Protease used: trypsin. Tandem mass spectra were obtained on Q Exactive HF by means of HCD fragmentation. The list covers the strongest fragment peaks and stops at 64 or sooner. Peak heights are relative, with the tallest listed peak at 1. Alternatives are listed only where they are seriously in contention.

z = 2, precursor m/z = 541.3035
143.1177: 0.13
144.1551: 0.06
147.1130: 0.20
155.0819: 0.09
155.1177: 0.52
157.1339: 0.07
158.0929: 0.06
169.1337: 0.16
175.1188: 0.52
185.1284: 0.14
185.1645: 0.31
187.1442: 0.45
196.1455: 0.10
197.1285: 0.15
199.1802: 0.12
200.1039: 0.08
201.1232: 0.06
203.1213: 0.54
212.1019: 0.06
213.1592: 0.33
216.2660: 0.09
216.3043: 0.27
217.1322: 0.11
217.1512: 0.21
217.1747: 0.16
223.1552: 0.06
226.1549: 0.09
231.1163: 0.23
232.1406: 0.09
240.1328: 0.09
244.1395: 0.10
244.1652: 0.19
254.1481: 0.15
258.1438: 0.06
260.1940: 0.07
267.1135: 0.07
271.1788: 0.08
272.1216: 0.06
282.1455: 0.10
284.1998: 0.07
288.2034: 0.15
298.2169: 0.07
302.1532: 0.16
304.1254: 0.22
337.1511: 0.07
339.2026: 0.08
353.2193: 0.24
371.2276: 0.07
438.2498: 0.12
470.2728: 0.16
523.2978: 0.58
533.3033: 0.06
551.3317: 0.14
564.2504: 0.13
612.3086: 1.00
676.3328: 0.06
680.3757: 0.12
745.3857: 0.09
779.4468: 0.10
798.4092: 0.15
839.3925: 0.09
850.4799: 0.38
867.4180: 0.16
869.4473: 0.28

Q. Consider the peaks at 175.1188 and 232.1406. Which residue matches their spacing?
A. The gap equals 57.0218 and corresponds to glycine (G), which has a residue mass of 57.0215.

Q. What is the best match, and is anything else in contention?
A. VLASVPGPEGR
Confidence: confident

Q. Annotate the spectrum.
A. y1-17 at 158.09 | y1 at 175.12 | a2 at 185.16 | b2 at 213.16 | y2 at 232.14 | int(ASV-18) at 240.13 | int(VPG) at 254.15 | int(ASV) at 258.14 | b3 at 284.20 | b4-18 at 353.22 | b4 at 371.23 | y6 at 612.31 | y8 at 798.41 | y9 at 869.45

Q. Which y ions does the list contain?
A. y1, y2, y6, y8 and y9.